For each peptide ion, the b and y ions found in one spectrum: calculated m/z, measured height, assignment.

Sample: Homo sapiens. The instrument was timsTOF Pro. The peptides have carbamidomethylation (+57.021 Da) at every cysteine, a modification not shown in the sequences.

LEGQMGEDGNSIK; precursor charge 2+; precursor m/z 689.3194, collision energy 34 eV
428.214 544 b4
461.272 682 y4
518.293 565 y5
559.254 455 b5
616.276 565 b6
633.320 737 y6
762.363 379 y7
819.384 999 y8
917.367 606 b9
950.425 462 y9
1078.483 269 y10
1118.442 503 b11
1135.505 717 y11
1264.547 551 y12

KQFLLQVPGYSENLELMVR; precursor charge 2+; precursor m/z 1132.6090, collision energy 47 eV
404.229 653 b3
405.228 569 y3
518.312 546 y4
630.397 500 b5
758.456 430 b6
857.524 999 b7
1407.694 607 y12
1506.762 446 y13

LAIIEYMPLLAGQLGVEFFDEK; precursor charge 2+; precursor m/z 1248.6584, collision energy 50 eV
276.155 512 y2
298.213 999 b3
411.297 506 b4
540.339 481 b5
685.319 284 y5
703.403 278 b6
814.362 314 y6
834.443 321 b7
931.496 265 b8
970.452 444 y8
1044.580 179 b9
1083.536 185 y9
1157.664 549 b10
1228.701 395 b11
1268.616 351 y11
1339.653 530 y12
1662.874 240 y15

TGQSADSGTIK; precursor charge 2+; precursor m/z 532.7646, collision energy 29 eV
287.135 568 b3
505.298 411 y5
691.362 797 y7
778.394 999 y8
906.453 614 y9
963.474 268 y10

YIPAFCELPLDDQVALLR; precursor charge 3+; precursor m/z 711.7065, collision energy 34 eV
277.155 375 b2
401.287 999 y3
472.324 321 y4
570.325 648 y10²⁺
571.393 434 y5
592.313 434 b5
699.451 773 y6
814.478 404 y7
881.386 59 b7
928.982 440 y16²⁺
929.505 452 y8
985.524 856 y17²⁺
994.470 161 b8
1042.589 416 y9
1139.642 553 y10

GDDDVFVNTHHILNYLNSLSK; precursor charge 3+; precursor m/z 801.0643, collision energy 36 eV
347.229 255 y3
403.110 576 b4
434.261 633 y4
502.178 333 b5
526.293 317 y9²⁺
548.304 444 y5
619.265 535 b11²⁺
649.246 411 b6
661.388 423 y6
675.807 325 b12²⁺
719.894 465 y12²⁺
732.349 465 b13²⁺
748.315 432 b7
789.371 477 b14²⁺
824.451 243 y7
827.439 542 y14²⁺
876.973 789 y15²⁺
927.444 251 b16²⁺
938.494 304 y8
950.507 999 y16²⁺
984.466 366 b17²⁺
1000.042 308 y17²⁺
1051.578 366 y9
1084.524 358 b19²⁺
1115.069 415 y19²⁺
1164.662 152 y10

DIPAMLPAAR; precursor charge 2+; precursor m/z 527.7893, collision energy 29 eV
326.171 351 b3
397.208 456 b4
414.246 401 y4
527.330 999 y5
658.370 283 y6
729.408 406 y7
826.460 442 y8

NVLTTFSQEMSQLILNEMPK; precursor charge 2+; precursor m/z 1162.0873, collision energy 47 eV
244.166 711 y2
375.206 406 y3
428.250 643 b4
504.249 770 y4
529.298 660 b5
618.292 610 y5
676.366 593 b6
731.376 999 y6
763.398 711 b7
844.460 330 y7
891.457 466 b8
1020.500 347 b9
1085.602 161 y9
1151.540 313 b10
1172.634 567 y10
1303.675 313 y11
1432.717 906 y12
1560.776 601 y13
1592.799 466 b14